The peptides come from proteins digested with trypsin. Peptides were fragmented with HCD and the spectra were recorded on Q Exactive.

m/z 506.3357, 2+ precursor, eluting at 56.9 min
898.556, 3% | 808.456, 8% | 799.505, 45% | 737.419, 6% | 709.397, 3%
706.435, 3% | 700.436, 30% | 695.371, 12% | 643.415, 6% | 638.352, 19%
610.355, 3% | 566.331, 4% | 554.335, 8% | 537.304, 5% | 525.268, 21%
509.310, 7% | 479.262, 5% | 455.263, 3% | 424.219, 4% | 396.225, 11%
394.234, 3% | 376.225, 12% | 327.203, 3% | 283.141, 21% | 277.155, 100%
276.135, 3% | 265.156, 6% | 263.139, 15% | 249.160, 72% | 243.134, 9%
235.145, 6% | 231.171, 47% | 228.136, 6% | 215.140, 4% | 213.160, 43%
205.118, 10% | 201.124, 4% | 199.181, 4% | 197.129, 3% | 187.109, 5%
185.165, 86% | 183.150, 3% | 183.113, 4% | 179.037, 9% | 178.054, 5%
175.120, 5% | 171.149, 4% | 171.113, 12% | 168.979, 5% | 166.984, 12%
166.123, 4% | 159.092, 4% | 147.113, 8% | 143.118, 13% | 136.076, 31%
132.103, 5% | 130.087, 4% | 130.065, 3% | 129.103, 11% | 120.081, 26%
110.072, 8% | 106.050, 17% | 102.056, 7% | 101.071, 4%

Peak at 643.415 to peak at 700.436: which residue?
Measured gap 57.021 versus residue mass 57.021: a match to glycine (G).

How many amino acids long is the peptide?
10 residues long.

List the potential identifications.
* LVVGGINLVK | 0.99

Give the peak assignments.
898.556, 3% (?) | 808.456, 8% (?) | 799.505, 45% (y8) | 737.419, 6% (?) | 709.397, 3% (?)
706.435, 3% (?) | 700.436, 30% (y7) | 695.371, 12% (?) | 643.415, 6% (y6) | 638.352, 19% (?)
610.355, 3% (?) | 566.331, 4% (?) | 554.335, 8% (?) | 537.304, 5% (?) | 525.268, 21% (?)
509.310, 7% (?) | 479.262, 5% (?) | 455.263, 3% (?) | 424.219, 4% (?) | 396.225, 11% (?)
394.234, 3% (?) | 376.225, 12% (?) | 327.203, 3% (internal-NLV) | 283.141, 21% (?) | 277.155, 100% (?)
276.135, 3% (?) | 265.156, 6% (?) | 263.139, 15% (?) | 249.160, 72% (?) | 243.134, 9% (?)
235.145, 6% (?) | 231.171, 47% (?) | 228.136, 6% (internal-GGI) | 215.140, 4% (?) | 213.160, 43% (b2)
205.118, 10% (?) | 201.124, 4% (?) | 199.181, 4% (?) | 197.129, 3% (?) | 187.109, 5% (?)
185.165, 86% (a2) | 183.150, 3% (?) | 183.113, 4% (?) | 179.037, 9% (?) | 178.054, 5% (?)
175.120, 5% (?) | 171.149, 4% (?) | 171.113, 12% (?) | 168.979, 5% (?) | 166.984, 12% (?)
166.123, 4% (?) | 159.092, 4% (?) | 147.113, 8% (y1) | 143.118, 13% (?) | 136.076, 31% (?)
132.103, 5% (?) | 130.087, 4% (y1-NH3) | 130.065, 3% (?) | 129.103, 11% (y1-H2O) | 120.081, 26% (?)
110.072, 8% (?) | 106.050, 17% (?) | 102.056, 7% (?) | 101.071, 4% (?)

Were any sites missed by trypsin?
Zero missed sites.

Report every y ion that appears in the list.
y1, y6, y7 and y8.

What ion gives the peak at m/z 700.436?
Ion: y7. m/z: 700.436. Corresponds to the last 7 residues (GGINLVK), charge 1+.

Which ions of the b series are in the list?
b2.